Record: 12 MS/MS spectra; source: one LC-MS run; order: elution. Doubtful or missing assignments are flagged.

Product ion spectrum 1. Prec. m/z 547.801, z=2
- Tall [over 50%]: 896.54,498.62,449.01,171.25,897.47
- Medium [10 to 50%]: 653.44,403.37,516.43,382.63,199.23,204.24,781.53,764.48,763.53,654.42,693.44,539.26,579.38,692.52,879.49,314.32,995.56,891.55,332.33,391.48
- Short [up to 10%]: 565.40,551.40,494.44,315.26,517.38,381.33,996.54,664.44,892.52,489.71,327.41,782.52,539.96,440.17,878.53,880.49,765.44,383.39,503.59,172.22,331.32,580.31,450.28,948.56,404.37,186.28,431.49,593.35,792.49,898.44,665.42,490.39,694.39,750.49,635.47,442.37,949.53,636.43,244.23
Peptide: no peptide assigned
Precursor neutral mass: 1093.587 Da

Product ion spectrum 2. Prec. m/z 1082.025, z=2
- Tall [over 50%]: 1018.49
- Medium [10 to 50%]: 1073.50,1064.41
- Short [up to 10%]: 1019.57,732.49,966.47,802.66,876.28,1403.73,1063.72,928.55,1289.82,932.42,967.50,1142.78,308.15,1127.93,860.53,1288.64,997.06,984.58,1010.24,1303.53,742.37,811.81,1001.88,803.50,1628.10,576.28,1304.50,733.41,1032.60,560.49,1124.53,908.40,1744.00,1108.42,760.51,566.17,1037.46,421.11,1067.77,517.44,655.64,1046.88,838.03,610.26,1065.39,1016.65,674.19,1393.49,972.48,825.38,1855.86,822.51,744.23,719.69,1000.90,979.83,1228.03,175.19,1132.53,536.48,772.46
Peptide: AVHLDSHN[+0.9840]GGAAGDKGVSINDK (prob. 0.95)
Backbone bonds with an ion: 10 of 21
Precursor neutral mass: 2162.035 Da
Fragment assignments:
* 308.15 = b3
* 421.11 = b4
* 576.28 = y5
* 732.49 = y7
* 733.41 = y7 iso1
* 742.37 = b7-H2O
* 760.51 = b7
* 860.53 = y8
* 928.55 = y19++
* 932.42 = b9
* 972.48 = b10-NH3
* 997.06 = y20++
* 1032.60 = y10
* 1288.64 = y14
* 1303.53 = b14
* 1304.50 = b14 iso1
* 1855.86 = y19

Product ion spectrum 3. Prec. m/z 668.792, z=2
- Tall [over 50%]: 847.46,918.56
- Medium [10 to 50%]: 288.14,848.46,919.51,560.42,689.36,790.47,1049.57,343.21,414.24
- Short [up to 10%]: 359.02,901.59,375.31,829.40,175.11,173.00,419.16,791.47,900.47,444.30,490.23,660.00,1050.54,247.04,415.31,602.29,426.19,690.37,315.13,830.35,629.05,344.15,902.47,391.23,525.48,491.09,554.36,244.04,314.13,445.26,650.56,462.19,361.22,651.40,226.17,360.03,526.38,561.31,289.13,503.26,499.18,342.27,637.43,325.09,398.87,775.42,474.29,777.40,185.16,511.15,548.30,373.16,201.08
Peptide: N[+0.9840]GDMAGTEGQSLR (prob. 0.98)
Backbone bonds with an ion: 9 of 12
Precursor neutral mass: 1335.569 Da
Fragment assignments:
* 175.11 = y1
* 288.14 = b3
* 375.31 = y3
* 391.23 = a4
* 419.16 = b4
* 462.19 = a5
* 490.23 = b5
* 503.26 = y4
* 560.42 = y5
* 561.31 = y5 iso1
* 689.36 = y6
* 690.37 = y6 iso1
* 777.40 = b8
* 790.47 = y7
* 791.47 = y7 iso1
* 829.40 = y8-H2O
* 830.35 = y8-H2O iso1
* 847.46 = y8
* 848.46 = y8 iso1
* 900.47 = y9-H2O
* 901.59 = y9-NH3
* 902.47 = y9-NH3 iso1
* 918.56 = y9
* 919.51 = y9 iso1
* 1049.57 = y10
* 1050.54 = y10 iso1

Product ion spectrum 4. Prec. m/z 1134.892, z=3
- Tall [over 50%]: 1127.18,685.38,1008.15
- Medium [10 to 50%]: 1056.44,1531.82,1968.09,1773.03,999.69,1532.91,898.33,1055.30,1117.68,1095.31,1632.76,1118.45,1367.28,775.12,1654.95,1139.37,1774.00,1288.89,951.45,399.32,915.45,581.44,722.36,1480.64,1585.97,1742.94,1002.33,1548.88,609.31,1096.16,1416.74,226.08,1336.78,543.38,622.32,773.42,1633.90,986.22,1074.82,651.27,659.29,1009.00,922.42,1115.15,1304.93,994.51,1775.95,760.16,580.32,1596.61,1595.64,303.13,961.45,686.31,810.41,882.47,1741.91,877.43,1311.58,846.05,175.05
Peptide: unassigned
Precursor neutral mass: 3401.654 Da

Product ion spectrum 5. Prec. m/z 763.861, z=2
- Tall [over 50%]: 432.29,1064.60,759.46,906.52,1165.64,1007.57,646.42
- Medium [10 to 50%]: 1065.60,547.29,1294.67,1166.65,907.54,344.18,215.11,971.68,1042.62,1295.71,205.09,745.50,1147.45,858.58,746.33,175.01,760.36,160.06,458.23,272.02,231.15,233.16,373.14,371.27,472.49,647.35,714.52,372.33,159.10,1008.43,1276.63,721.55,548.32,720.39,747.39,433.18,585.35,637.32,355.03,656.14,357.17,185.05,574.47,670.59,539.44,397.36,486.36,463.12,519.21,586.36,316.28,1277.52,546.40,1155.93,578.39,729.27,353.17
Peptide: MTETGTFIVN[+0.9840]GAER (prob. 0.95)
Backbone bonds with an ion: 9 of 13
Precursor neutral mass: 1525.707 Da
Fragment assignments:
* 205.09 = a2
* 215.11 = b2-H2O
* 233.16 = b2
* 344.18 = b3-H2O
* 432.29 = y4
* 433.18 = y4 iso1
* 463.12 = b4
* 547.29 = y5
* 548.32 = y5 iso1
* 646.42 = y6
* 647.35 = y6 iso1
* 759.46 = y7
* 760.36 = y7 iso1
* 906.52 = y8
* 907.54 = y8 iso1
* 1007.57 = y9
* 1008.43 = y9 iso1
* 1064.60 = y10
* 1065.60 = y10 iso1
* 1165.64 = y11
* 1166.65 = y11 iso1
* 1276.63 = y12-H2O
* 1277.52 = y12-H2O iso1
* 1294.67 = y12
* 1295.71 = y12 iso1

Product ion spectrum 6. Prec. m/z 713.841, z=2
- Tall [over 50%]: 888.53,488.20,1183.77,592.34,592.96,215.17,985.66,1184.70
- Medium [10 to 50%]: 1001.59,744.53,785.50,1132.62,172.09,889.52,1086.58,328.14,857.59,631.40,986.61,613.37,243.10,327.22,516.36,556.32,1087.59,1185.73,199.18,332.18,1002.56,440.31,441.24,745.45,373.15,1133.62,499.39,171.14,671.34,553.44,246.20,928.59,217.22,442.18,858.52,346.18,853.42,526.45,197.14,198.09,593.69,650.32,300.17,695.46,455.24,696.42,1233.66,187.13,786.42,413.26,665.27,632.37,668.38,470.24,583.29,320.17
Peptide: LAAWQTDAAQAGSH (prob. 0.35)
Precursor neutral mass: 1425.667 Da
Fragment assignments:
* 243.10 = y2
* 300.17 = y3
* 499.39 = y5
* 553.44 = b5-NH3 or y6-NH3
* 671.34 = b6
* 857.59 = y9 or b8
* 928.59 = b9
* 985.66 = y10
* 986.61 = y10 iso1

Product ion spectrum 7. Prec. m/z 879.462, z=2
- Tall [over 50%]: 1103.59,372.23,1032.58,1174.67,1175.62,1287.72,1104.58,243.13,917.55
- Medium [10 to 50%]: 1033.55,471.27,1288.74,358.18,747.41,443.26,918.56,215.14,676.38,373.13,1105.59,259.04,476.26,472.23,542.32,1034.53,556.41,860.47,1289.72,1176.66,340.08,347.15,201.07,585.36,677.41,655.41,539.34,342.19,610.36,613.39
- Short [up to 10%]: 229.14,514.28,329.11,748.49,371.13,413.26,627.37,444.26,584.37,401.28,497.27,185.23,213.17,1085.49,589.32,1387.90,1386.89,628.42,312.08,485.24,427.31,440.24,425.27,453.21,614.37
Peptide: IEEVLAAN[+0.9840]GIASLEEAK (prob. 0.98)
Backbone bonds with an ion: 13 of 16
Precursor neutral mass: 1756.909 Da
Fragment assignments:
* 201.07 = y2-NH3
* 215.14 = a2
* 243.13 = b2
* 347.15 = y3
* 372.23 = b3
* 373.13 = b3 iso1
* 443.26 = a4
* 453.21 = b4-H2O
* 471.27 = b4
* 472.23 = b4 iso1
* 476.26 = y4
* 556.41 = a5
* 584.37 = b5
* 589.32 = y5
* 627.37 = a6
* 655.41 = b6
* 676.38 = y6
* 677.41 = y6 iso1
* 747.41 = y7
* 748.49 = y7 iso1
* 860.47 = y8
* 917.55 = y9
* 918.56 = y9 iso1
* 1032.58 = y10
* 1033.55 = y10 iso1
* 1085.49 = y11-H2O
* 1103.59 = y11
* 1104.58 = y11 iso1
* 1174.67 = y12
* 1175.62 = y12 iso1
* 1287.72 = y13
* 1288.74 = y13 iso1
* 1386.89 = y14
* 1387.90 = y14 iso1

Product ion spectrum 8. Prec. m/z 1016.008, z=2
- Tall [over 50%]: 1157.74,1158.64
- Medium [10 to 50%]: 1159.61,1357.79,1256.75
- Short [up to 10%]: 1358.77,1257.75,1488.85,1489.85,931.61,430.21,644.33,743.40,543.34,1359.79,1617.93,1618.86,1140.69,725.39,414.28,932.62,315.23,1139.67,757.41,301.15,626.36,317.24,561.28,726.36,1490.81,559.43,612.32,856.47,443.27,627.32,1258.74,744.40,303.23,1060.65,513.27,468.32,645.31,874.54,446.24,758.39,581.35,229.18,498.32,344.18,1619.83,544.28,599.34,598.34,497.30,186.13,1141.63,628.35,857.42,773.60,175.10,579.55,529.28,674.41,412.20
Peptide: IN[+0.9840]GQEMTVPEGTTILEAAR (prob. 0.95)
Backbone bonds with an ion: 8 of 18
Precursor neutral mass: 2030.001 Da
Fragment assignments:
* 317.24 = y3
* 414.28 = b4
* 543.34 = b5
* 544.28 = b5 iso1
* 559.43 = y5
* 674.41 = b6
* 757.41 = b7-H2O
* 856.47 = b8-H2O
* 931.61 = y9
* 932.62 = y9 iso1
* 1157.74 = y11
* 1158.64 = y11 iso1
* 1256.75 = y12
* 1257.75 = y12 iso1
* 1357.79 = y13
* 1358.77 = y13 iso1
* 1488.85 = y14
* 1489.85 = y14 iso1
* 1617.93 = y15
* 1618.86 = y15 iso1

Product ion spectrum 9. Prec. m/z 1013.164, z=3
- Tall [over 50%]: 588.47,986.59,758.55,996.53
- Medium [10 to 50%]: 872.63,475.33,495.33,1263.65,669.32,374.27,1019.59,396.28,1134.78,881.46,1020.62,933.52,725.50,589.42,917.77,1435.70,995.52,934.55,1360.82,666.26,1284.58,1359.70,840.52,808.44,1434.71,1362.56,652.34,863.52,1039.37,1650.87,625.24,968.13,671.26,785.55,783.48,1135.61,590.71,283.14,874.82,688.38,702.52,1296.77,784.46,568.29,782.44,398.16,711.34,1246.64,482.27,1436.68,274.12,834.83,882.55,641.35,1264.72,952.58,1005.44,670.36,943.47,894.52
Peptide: LTGDPNAIVATGNYNTGDQDFN[+0.9840]GILTNIK (prob. 0.65) or LTGDPNAIVATGNYNTGDQ[+0.9840]DFNGILTNIK (prob. 0.15) or LTGDPNAIVATGNYN[+0.9840]TGDQDFNGILTNIK (prob. 0.05)
Localization is not certain.
Precursor neutral mass: 3036.470 Da
Fragment assignments, taking the likeliest candidate:
* 374.27 = y3
* 475.33 = y4
* 568.29 = y10++
* 588.47 = y5
* 589.42 = y5 iso1
* 641.35 = a7
* 652.34 = b7-NH3
* 669.32 = b7
* 670.36 = b7 iso1
* 758.55 = y7
* 782.44 = b8
* 863.52 = b9-H2O
* 881.46 = b9
* 882.55 = b9 iso1
* 952.58 = b10
* 1020.62 = y9
* 1135.61 = y10
* 1246.64 = y11-NH3
* 1263.65 = y11
* 1264.72 = y11 iso1
* 1435.70 = y13
* 1436.68 = y13 iso1
* 1650.87 = y15

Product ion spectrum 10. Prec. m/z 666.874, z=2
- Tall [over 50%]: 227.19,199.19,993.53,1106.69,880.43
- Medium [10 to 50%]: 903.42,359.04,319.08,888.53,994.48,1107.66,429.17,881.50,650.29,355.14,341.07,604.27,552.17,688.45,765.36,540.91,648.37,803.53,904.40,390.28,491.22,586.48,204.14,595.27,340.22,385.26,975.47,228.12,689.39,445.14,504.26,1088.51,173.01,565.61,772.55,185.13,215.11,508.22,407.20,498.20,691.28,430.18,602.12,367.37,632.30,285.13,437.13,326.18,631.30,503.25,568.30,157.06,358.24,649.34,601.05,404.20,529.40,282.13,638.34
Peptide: ILIIDDFLAN[+0.9840]GK (prob. 0.99)
Backbone bonds with an ion: 9 of 11
Precursor neutral mass: 1331.733 Da
Fragment assignments:
* 199.19 = a2
* 204.14 = y2
* 227.19 = b2
* 319.08 = y3
* 340.22 = b3
* 390.28 = y4
* 503.25 = y5
* 568.30 = b5
* 650.29 = y6
* 765.36 = y7
* 880.43 = y8
* 881.50 = y8 iso1
* 975.47 = y9-H2O
* 993.53 = y9
* 994.48 = y9 iso1
* 1106.69 = y10
* 1107.66 = y10 iso1

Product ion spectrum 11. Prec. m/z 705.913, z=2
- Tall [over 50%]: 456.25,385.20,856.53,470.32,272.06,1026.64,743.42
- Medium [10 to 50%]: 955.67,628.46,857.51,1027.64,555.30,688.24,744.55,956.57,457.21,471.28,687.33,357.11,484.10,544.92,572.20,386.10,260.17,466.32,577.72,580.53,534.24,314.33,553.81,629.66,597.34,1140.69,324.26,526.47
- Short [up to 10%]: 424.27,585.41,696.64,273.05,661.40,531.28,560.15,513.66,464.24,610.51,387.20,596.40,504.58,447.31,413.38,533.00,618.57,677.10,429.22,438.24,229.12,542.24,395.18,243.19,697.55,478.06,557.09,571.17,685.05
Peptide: [+43.0058]-VEIAVIDGTPLLK (prob. 0.85)
Backbone bonds with an ion: 8 of 12
Precursor neutral mass: 1409.811 Da
Fragment assignments:
* 243.19 = y2-NH3
* 260.17 = y2
* 272.06 = b2
* 357.11 = a3
* 385.20 = b3
* 386.10 = b3 iso1
* 438.24 = b4-H2O
* 456.25 = b4
* 457.21 = b4 iso1
* 470.32 = y4
* 471.28 = y4 iso1
* 555.30 = b5
* 628.46 = y6
* 743.42 = y7
* 744.55 = y7 iso1
* 856.53 = y8
* 857.51 = y8 iso1
* 955.67 = y9
* 956.57 = y9 iso1
* 1026.64 = y10
* 1027.64 = y10 iso1

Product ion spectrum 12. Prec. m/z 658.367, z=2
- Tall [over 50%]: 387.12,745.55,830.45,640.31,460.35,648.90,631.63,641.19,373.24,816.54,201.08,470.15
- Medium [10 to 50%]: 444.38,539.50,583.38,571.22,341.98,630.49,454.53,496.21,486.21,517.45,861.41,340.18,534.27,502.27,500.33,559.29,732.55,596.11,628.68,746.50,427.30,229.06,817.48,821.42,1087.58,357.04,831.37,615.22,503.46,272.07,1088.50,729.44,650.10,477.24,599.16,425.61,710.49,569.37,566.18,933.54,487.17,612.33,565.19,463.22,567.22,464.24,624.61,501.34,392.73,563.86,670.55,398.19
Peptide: [+43.0058]-DLDLAPFQIIK (prob. 0.75)
Precursor neutral mass: 1314.719 Da
Fragment assignments:
* 272.07 = b2
* 373.24 = y3
* 387.12 = b3
* 500.33 = b4
* 571.22 = b5
* 745.55 = y6
* 746.50 = y6 iso1
* 816.54 = y7

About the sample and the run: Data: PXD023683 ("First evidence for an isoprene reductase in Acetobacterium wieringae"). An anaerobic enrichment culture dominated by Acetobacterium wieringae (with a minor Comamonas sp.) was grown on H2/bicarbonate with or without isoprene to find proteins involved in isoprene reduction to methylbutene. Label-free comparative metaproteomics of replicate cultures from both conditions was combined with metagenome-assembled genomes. Experimental condition: organism: enrichment culture (Acetobacterium wieringae and Comamonas sp.); material: cells; medium: H2/bicarbonate minimal medium; treatment: no isoprene; time: 10 days. The enzyme used for digestion was trypsin. Fragmentation: HCD; instrument: Orbitrap Fusion Lumos. Fragment masses are of low resolution, good to about 0.5 m/z.